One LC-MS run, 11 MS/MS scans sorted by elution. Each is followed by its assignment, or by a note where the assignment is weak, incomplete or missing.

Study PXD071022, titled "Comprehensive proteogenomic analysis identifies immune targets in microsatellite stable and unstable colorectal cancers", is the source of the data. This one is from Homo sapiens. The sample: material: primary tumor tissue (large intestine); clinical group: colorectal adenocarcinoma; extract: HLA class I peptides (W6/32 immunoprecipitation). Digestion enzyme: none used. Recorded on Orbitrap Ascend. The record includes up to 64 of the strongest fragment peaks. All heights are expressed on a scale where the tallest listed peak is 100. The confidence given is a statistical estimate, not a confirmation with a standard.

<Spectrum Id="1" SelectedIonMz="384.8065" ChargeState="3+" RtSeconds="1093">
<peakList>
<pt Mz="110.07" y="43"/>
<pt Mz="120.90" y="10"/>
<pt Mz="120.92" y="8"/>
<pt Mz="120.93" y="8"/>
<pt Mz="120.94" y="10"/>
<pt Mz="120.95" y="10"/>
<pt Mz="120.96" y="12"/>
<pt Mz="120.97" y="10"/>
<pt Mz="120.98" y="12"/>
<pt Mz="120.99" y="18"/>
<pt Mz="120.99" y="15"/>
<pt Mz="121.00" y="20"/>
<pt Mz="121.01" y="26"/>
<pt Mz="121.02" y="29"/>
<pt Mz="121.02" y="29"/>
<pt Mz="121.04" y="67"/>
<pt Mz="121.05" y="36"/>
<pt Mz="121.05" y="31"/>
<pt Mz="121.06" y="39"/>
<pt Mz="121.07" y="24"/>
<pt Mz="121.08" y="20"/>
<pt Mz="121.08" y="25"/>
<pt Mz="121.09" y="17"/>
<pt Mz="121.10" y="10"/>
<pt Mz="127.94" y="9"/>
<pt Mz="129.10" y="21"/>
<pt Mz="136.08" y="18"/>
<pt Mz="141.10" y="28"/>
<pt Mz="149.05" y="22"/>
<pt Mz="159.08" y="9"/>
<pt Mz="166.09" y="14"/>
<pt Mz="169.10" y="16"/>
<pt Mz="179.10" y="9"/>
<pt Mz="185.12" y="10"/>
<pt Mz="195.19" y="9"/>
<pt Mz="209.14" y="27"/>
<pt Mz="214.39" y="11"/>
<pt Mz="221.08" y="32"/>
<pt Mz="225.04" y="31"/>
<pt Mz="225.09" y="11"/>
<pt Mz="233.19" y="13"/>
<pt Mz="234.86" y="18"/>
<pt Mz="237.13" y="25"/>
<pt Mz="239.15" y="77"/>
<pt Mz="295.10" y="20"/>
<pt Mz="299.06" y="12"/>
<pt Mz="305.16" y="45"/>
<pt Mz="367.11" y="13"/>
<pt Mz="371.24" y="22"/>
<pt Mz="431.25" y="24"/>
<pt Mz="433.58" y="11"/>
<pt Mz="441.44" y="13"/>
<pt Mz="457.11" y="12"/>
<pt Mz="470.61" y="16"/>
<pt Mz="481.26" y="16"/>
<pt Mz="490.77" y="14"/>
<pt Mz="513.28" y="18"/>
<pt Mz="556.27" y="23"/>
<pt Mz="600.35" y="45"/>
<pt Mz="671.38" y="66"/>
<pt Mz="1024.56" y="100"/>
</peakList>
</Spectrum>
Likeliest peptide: unknown

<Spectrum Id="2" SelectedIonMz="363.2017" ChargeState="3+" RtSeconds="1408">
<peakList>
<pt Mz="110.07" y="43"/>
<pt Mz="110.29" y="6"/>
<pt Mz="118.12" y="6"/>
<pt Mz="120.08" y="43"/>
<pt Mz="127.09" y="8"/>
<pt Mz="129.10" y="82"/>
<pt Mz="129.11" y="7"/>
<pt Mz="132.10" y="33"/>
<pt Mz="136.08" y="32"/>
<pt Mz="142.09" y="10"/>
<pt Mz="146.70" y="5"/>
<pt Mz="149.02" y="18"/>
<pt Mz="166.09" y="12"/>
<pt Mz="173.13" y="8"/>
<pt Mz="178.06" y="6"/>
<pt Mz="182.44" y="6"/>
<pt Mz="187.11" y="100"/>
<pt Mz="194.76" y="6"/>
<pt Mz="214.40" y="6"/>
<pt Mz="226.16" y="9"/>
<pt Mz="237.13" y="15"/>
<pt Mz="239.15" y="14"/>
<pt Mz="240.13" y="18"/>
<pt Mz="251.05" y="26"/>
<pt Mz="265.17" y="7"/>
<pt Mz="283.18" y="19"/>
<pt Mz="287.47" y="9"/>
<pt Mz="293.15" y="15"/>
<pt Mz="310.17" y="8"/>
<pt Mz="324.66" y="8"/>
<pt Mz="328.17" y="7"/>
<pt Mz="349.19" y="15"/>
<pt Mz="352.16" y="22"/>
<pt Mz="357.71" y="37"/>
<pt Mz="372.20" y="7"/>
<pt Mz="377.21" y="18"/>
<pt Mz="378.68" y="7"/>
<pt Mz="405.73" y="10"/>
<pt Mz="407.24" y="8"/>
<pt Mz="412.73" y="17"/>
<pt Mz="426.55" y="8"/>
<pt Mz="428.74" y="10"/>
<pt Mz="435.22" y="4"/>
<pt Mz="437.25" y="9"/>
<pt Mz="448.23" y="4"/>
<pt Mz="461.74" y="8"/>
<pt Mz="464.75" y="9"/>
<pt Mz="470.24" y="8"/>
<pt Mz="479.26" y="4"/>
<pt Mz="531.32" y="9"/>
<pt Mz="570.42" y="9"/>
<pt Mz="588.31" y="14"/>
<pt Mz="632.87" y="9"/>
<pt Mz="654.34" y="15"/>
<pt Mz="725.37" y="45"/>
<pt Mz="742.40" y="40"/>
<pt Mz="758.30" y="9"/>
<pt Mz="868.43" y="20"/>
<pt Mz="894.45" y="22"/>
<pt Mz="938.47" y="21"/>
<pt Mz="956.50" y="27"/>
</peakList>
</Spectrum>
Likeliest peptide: not identified

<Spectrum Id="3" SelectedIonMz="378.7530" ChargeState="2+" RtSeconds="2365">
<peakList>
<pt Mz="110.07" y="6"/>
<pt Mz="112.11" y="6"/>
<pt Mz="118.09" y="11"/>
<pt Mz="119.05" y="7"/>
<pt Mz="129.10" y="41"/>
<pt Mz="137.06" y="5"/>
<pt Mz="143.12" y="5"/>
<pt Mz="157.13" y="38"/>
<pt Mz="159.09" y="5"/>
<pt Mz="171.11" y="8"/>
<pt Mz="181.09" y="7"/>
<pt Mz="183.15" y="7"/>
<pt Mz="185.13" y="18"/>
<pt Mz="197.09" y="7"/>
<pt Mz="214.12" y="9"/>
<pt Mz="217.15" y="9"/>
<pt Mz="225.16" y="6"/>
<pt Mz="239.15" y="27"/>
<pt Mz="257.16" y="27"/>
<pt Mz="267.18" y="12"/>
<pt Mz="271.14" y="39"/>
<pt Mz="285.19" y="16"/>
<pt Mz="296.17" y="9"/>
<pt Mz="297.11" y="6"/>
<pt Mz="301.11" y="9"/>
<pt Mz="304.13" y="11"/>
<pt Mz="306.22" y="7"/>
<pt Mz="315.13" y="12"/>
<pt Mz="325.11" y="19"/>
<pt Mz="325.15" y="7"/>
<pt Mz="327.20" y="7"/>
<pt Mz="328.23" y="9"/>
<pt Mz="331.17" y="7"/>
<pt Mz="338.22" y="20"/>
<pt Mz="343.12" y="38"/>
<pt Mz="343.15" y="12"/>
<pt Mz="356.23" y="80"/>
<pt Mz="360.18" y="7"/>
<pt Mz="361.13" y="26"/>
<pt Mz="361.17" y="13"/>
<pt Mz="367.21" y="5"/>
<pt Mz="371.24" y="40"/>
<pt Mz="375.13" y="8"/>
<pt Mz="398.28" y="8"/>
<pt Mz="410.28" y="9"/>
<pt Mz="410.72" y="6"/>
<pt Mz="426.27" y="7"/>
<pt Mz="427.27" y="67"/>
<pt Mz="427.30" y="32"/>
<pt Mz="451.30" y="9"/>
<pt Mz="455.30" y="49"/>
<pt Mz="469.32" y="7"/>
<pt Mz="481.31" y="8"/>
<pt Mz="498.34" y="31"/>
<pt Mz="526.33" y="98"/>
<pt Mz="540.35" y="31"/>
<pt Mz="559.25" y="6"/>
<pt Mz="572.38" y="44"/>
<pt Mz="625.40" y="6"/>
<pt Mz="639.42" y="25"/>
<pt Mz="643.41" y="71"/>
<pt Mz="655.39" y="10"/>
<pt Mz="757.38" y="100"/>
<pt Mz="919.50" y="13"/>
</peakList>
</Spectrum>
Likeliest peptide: IAGKVAVV (leaning); else LAKNIVV (doubtful)
More than one peptide fits the precursor and some of the fragments.
Assigned peaks (first sequence):
  118.09 y1
  157.13 a2
  185.13 b2
  217.15 y2
  257.16 AGK internal
  285.19 GKV internal
  356.23 AGKV internal
  398.28 KVAV internal
  451.30 b5-H2O
  469.32 b5
  540.35 b6
  572.38 y6
  639.42 b7
  643.41 y7

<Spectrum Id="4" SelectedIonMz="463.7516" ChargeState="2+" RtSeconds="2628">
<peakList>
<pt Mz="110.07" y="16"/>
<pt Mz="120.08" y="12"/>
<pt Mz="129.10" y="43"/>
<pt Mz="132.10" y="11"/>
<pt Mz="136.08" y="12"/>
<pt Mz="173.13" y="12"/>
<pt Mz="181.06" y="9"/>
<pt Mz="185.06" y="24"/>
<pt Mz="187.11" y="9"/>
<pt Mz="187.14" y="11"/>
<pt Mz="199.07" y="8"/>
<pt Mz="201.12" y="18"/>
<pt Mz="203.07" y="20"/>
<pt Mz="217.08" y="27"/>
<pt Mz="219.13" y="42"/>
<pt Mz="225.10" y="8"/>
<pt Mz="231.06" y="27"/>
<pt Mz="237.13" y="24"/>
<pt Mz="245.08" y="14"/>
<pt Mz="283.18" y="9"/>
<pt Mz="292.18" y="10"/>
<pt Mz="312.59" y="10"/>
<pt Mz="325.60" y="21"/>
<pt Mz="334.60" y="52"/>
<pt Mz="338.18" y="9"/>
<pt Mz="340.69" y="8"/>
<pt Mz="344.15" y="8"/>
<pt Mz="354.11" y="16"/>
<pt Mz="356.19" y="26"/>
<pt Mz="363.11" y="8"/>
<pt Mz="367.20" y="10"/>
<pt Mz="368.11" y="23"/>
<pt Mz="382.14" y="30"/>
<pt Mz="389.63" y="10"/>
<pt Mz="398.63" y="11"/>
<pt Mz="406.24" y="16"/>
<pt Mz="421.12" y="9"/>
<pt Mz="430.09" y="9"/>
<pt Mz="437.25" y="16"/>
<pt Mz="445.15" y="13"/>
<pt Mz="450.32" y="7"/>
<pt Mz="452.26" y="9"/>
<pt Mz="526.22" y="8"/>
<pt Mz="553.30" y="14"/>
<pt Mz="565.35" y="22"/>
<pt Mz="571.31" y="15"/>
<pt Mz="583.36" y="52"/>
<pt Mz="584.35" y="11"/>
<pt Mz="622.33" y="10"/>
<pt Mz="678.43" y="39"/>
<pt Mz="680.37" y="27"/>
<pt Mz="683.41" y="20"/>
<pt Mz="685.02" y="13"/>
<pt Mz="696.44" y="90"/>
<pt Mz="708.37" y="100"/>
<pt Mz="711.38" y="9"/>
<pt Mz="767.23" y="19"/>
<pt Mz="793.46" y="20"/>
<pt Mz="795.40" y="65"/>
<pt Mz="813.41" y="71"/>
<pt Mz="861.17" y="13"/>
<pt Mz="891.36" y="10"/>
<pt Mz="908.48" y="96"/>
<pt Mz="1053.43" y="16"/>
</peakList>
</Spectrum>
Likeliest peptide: DDLKVHSL (fairly confident)
Intensity explained: 50%
Assigned peaks:
  110.07 Imm-H
  132.10 y1
  201.12 y2-H2O
  203.07 a2
  219.13 y2
  225.10 HS internal
  231.06 b2
  237.13 VH internal
  283.18 y5-H2O++
  292.18 y5++
  338.18 y3-H2O
  344.15 b3
  356.19 y3
  406.24 y7++
  437.25 y4-H2O
  452.26 KVHS internal
  553.30 b5-H2O
  565.35 y5-H2O
  571.31 b5
  583.36 y5
  678.43 y6-H2O
  680.37 a6
  696.44 y6
  708.37 b6
  793.46 y7-H2O
  795.40 b7

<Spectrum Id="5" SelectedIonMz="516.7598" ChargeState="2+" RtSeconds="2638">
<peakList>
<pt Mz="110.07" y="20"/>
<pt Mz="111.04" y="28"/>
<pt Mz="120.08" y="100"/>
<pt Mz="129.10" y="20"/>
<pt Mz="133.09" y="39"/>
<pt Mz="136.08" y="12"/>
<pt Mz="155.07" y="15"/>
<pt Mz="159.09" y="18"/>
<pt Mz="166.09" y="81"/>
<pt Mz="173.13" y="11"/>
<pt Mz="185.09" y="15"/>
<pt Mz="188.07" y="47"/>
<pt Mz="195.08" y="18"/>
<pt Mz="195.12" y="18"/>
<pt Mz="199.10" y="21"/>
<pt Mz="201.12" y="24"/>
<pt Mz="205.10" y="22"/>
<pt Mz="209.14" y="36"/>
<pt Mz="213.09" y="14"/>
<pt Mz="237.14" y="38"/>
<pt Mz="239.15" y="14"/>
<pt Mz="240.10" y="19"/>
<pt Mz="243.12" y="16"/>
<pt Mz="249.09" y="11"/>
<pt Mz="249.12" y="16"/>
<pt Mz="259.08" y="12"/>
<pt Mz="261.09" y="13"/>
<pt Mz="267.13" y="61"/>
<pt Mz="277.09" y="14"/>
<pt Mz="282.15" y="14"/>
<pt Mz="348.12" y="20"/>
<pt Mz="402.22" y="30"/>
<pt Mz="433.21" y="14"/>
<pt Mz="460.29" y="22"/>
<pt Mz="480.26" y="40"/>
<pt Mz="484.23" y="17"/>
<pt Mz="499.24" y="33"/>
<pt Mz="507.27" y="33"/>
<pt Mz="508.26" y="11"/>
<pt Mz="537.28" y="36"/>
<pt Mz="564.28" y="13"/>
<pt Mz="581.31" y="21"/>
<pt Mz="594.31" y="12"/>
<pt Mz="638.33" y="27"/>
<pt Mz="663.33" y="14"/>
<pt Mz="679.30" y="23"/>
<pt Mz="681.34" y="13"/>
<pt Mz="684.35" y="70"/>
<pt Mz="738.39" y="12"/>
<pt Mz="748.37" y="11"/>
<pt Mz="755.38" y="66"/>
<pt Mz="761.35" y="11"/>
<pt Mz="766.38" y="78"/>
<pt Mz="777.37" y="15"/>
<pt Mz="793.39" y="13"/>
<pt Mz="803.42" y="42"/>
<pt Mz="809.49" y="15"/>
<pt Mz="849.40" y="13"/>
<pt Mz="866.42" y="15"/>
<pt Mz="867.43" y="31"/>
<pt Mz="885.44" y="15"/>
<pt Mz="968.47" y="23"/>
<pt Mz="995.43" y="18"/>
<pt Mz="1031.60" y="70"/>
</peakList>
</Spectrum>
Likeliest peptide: HVSGVTGQTF (fairly confident)
Intensity explained: 35%
Assigned peaks:
  110.07 Imm-H
  120.08 Imm-F
  166.09 y1
  209.14 a2
  237.14 b2
  249.12 y2-H2O
  267.13 y2
  282.15 b6-H2O++
  480.26 b5
  581.31 b6
  638.33 b7
  738.39 a8
  748.37 b8-H2O
  766.38 b8
  867.43 b9

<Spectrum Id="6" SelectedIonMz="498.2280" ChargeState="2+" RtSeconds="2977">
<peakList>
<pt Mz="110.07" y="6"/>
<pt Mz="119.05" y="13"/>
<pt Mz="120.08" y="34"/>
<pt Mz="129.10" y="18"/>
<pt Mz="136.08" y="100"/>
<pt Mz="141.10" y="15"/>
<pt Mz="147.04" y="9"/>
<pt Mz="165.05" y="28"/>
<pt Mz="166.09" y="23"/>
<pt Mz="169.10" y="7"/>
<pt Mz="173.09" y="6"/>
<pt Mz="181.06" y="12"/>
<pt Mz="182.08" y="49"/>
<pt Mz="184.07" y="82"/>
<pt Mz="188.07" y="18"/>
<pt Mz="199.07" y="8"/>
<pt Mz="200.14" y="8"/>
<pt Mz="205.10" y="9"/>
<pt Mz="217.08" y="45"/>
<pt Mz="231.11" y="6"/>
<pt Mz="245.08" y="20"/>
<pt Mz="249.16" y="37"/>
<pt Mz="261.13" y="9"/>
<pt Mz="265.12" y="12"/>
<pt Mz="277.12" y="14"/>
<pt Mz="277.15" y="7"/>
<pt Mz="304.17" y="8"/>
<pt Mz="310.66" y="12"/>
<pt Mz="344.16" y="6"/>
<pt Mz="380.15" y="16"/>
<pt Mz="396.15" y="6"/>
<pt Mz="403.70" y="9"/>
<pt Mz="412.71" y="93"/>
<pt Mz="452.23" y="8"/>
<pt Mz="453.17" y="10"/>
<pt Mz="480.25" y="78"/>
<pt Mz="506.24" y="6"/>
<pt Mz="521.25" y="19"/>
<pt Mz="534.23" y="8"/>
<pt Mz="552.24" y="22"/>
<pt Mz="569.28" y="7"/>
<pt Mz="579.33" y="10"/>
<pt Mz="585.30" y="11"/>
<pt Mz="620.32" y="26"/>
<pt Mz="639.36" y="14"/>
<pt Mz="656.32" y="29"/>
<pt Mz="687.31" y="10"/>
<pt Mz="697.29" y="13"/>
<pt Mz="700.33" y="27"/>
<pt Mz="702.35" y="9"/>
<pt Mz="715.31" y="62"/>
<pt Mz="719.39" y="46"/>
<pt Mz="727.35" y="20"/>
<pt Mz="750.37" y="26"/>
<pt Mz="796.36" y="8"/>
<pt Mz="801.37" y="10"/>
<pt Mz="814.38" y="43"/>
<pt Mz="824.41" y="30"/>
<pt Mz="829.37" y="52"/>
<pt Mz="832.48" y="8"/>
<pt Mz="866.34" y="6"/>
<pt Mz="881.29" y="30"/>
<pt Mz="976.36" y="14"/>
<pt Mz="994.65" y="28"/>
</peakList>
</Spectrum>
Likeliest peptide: EEHGVYVY (fairly confident)
Intensity explained: 24%
Assigned peaks:
  110.07 Imm-H
  136.08 Imm-Y
  182.08 y1
  396.15 b3
  453.17 b4
  534.23 b5-H2O
  552.24 b5
  687.31 a6
  697.29 b6-H2O
  715.31 b6
  796.36 b7-H2O
  814.38 b7

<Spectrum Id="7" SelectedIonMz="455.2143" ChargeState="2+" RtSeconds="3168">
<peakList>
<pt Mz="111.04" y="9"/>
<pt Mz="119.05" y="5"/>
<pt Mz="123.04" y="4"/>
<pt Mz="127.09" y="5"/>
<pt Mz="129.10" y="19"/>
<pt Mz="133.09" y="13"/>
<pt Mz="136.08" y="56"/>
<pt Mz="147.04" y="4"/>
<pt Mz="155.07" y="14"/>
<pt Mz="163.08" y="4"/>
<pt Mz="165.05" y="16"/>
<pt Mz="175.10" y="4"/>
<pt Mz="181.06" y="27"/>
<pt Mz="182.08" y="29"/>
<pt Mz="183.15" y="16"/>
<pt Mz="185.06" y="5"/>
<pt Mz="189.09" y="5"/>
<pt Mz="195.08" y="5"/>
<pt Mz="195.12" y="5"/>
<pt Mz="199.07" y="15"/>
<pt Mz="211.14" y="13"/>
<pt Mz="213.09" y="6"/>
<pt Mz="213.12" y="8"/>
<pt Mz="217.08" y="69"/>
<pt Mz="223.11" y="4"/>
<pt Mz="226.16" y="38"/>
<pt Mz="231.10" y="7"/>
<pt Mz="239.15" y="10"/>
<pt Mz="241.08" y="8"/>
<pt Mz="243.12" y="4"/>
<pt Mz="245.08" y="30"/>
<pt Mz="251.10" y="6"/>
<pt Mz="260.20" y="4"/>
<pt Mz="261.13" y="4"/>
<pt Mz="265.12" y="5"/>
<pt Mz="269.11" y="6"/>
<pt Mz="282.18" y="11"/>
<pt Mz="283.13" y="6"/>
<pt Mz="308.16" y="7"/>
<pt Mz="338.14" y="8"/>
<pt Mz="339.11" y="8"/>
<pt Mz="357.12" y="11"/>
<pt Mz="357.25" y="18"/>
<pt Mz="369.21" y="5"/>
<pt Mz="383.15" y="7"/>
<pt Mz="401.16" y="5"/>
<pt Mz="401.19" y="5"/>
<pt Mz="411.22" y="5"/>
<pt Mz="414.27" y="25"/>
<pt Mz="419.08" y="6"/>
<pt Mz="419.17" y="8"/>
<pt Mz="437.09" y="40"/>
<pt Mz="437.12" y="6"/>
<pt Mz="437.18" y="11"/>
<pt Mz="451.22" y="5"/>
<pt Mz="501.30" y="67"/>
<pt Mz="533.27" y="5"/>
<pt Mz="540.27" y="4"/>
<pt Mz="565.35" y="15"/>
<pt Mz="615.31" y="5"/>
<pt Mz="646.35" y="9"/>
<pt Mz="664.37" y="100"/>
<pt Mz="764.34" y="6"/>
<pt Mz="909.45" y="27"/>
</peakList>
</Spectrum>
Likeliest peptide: EEPLASTY (leaning)
Assigned peaks:
  136.08 Imm-Y
  182.08 y1
  231.10 a2
  241.08 b2-H2O
  265.12 y2-H2O
  283.13 y2
  338.14 b3-H2O
  451.22 b4-H2O
  540.27 b5

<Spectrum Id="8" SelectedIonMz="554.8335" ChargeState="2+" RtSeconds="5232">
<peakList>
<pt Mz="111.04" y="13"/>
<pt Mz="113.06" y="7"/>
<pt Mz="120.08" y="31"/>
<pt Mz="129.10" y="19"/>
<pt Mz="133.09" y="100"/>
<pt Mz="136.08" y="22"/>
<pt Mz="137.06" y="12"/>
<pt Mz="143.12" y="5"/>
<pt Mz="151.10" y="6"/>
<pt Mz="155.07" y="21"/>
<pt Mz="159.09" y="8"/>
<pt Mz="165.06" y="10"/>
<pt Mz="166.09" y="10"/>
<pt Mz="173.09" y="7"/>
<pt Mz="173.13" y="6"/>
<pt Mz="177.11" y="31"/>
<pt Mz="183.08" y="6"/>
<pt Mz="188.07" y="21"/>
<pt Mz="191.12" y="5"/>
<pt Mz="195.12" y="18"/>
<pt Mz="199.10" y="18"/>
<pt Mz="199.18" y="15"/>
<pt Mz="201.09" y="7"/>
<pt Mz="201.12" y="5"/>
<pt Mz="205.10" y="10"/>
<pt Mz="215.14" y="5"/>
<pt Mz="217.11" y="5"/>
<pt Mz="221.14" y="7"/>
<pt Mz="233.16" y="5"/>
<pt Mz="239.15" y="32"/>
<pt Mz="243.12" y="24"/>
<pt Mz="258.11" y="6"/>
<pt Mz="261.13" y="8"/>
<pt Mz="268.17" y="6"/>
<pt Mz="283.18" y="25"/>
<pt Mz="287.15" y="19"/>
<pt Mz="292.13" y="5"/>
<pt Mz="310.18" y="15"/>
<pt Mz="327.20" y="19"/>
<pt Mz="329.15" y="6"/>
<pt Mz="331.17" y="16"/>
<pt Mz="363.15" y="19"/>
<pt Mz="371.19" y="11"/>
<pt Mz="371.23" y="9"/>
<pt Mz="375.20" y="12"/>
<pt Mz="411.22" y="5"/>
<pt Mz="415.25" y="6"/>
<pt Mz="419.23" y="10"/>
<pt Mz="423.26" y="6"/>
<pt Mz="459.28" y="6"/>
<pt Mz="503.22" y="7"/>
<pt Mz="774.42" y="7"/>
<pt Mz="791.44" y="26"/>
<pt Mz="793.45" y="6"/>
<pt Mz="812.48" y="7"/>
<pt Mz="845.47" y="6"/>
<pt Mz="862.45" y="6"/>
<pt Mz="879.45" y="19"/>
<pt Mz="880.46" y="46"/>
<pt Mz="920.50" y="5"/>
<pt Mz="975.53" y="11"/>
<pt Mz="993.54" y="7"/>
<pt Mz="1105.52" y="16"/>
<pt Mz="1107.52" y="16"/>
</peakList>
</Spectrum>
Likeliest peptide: no confident match

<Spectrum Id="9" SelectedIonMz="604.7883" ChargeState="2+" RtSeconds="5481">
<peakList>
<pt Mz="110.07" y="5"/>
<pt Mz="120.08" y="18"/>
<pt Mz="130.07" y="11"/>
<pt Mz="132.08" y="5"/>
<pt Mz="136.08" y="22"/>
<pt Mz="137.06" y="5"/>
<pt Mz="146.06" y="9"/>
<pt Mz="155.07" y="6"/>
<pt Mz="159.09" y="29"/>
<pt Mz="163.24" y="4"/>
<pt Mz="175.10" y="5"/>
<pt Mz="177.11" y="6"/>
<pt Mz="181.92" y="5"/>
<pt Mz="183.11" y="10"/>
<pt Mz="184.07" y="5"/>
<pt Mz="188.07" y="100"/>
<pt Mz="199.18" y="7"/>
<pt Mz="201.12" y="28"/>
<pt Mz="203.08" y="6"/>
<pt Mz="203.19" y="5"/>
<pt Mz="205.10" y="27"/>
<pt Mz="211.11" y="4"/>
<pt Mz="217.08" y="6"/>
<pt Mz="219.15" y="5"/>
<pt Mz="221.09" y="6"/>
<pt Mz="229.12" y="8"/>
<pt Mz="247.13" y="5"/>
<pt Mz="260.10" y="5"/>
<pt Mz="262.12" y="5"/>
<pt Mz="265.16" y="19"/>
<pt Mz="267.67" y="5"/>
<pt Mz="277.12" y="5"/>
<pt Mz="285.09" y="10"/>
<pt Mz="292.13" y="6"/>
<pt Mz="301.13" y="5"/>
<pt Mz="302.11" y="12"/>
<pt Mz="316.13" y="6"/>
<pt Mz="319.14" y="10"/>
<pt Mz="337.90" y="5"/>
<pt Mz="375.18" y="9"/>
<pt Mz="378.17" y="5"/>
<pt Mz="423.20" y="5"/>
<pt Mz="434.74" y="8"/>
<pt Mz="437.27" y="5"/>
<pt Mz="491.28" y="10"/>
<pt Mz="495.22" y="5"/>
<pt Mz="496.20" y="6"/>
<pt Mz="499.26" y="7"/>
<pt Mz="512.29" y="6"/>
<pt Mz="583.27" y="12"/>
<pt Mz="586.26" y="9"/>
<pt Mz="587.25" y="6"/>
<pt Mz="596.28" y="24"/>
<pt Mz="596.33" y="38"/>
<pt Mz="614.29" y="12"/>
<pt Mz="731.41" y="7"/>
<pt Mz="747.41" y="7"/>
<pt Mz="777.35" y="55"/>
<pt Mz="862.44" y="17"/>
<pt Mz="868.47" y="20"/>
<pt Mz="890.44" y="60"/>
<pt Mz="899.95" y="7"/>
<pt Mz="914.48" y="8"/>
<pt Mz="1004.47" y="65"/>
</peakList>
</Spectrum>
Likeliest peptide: DIRNDYINW (confident)
Intensity explained: 45%
Assigned peaks:
  136.08 Imm-Y
  159.09 Imm-W
  201.12 a2
  205.10 y1
  211.11 b2-H2O
  229.12 b2
  301.13 y2-H2O
  302.11 y2-NH3
  319.14 y2
  499.26 b4
  596.28 precursor-NH3++
  614.29 b5
  777.35 b6
  862.44 a7
  890.44 b7
  1004.47 b8

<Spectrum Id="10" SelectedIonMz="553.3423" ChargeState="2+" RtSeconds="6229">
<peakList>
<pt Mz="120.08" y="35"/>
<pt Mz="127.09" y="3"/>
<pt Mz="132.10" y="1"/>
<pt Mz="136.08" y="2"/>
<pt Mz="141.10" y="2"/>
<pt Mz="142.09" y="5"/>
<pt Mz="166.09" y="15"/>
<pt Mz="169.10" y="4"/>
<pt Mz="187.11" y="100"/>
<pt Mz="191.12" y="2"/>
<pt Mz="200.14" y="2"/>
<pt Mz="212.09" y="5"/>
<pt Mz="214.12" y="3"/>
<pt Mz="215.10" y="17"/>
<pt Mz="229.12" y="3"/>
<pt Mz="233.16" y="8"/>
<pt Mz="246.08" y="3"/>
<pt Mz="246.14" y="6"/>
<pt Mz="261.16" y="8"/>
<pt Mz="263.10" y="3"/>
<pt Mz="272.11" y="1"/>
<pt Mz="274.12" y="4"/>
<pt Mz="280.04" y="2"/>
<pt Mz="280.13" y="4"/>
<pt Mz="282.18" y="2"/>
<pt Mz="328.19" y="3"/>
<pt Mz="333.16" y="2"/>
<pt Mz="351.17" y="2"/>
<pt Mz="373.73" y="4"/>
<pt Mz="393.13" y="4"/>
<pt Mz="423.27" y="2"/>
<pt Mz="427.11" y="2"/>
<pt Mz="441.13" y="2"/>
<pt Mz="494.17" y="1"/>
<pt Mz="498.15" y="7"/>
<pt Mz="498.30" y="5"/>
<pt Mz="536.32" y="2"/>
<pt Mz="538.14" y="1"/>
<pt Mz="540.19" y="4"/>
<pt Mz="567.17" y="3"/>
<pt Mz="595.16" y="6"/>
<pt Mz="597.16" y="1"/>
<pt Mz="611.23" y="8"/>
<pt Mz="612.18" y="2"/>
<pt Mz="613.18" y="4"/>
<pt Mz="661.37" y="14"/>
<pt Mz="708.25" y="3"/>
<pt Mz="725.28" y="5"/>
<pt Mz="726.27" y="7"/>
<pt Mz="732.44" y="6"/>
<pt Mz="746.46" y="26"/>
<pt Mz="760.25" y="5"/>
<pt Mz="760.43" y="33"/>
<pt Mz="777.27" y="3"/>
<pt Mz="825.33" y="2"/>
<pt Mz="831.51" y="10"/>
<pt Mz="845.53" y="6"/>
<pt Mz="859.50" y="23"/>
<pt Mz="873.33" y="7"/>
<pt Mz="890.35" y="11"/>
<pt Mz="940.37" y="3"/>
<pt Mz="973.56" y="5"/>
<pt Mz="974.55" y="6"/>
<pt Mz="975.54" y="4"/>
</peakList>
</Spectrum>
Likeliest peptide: not identified

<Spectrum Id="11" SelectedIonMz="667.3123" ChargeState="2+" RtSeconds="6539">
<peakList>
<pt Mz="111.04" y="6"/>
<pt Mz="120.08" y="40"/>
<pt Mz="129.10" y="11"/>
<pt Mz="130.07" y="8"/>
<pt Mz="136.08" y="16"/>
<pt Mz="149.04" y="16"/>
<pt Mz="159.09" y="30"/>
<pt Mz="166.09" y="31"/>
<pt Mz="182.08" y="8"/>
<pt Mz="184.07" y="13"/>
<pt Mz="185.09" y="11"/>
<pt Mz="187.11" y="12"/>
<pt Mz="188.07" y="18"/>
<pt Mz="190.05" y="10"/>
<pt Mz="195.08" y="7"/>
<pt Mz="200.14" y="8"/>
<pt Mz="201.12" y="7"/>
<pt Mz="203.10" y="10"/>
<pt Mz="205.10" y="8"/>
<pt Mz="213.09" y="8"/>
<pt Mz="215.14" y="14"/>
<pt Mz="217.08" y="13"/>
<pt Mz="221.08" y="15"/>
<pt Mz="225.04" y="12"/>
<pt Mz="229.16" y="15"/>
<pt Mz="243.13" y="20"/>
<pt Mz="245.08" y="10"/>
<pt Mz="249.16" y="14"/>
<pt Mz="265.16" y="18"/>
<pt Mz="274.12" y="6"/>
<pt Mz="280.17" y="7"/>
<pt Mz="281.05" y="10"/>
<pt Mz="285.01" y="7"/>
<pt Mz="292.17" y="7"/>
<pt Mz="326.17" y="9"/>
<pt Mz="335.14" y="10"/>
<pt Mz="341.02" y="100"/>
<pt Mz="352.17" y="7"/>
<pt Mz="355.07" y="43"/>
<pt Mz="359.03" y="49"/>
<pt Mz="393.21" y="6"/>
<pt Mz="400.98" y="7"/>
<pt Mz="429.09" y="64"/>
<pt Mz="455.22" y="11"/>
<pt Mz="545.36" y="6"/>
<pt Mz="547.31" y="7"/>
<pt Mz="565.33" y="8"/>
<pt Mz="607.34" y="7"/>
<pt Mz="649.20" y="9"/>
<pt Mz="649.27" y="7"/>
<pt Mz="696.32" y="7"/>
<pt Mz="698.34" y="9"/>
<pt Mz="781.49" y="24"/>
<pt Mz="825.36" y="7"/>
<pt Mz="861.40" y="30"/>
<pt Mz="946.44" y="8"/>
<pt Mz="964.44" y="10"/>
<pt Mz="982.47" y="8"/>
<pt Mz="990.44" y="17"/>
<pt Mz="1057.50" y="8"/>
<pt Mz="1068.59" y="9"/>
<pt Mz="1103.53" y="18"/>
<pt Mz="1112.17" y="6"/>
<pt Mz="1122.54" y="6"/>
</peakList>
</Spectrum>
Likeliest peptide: ETLEYKMSWF (confident)
Intensity explained: 26%
Assigned peaks:
  120.08 Imm-F
  136.08 Imm-Y
  159.09 Imm-W
  166.09 y1
  203.10 a2
  213.09 b2-H2O
  326.17 b3-H2O
  352.17 y2
  455.22 b4-H2O
  698.34 y5
  861.40 y6
  964.44 b8-H2O
  982.47 b8
  990.44 y7
  1103.53 y8